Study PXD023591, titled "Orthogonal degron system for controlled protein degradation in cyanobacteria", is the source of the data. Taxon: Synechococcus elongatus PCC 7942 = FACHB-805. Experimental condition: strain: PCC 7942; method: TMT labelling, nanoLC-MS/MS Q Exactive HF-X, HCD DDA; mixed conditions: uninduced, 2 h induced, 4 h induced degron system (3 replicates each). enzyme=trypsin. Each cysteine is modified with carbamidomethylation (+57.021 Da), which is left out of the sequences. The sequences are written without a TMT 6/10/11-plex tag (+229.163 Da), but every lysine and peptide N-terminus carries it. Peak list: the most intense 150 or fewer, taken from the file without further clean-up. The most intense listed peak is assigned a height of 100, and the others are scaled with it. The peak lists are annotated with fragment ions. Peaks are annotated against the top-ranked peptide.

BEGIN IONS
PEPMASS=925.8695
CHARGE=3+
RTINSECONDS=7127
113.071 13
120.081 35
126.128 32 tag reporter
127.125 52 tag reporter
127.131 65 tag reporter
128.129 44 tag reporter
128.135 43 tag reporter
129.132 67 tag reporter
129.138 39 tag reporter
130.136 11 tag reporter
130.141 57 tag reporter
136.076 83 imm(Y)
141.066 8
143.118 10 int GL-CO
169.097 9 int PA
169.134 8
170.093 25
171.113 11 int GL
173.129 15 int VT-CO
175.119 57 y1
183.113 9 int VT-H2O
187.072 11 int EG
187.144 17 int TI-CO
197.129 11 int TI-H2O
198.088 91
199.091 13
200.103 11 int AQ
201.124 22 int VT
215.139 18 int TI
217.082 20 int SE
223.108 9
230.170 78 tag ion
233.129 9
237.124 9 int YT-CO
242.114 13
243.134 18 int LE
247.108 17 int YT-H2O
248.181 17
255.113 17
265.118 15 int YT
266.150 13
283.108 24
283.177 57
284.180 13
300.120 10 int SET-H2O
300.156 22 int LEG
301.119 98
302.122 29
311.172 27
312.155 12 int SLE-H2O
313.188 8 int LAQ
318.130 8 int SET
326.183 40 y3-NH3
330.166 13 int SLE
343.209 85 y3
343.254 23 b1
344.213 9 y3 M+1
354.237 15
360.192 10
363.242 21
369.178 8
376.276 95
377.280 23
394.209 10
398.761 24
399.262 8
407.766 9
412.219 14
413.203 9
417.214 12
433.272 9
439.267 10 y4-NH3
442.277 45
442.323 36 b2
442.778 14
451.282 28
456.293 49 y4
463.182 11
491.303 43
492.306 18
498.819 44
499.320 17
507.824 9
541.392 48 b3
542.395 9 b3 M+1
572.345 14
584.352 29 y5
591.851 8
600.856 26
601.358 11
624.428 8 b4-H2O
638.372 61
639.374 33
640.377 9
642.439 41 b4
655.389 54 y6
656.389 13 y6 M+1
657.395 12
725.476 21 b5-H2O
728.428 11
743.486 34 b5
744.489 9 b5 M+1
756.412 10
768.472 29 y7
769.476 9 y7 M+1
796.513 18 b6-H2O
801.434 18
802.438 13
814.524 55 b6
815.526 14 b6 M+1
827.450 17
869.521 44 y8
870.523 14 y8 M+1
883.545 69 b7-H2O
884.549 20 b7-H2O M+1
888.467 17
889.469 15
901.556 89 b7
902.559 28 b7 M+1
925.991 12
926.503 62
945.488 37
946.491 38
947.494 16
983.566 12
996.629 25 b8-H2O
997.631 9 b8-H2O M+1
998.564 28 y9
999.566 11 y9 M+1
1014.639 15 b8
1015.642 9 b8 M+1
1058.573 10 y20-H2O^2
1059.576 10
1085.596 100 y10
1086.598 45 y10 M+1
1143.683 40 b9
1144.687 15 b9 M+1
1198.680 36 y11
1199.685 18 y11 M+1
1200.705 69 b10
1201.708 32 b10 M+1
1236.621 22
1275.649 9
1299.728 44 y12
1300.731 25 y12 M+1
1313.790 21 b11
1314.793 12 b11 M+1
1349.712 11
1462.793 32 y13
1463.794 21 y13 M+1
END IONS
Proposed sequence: LVVTTASLEGLYTISETLAQLPAR
Estimated probability: 90%
Calculated monoisotopic mass: 2774.5633 Da
Mass error: +8.4 ppm
Matched intensity: 62%
Bond coverage: 22 of 23
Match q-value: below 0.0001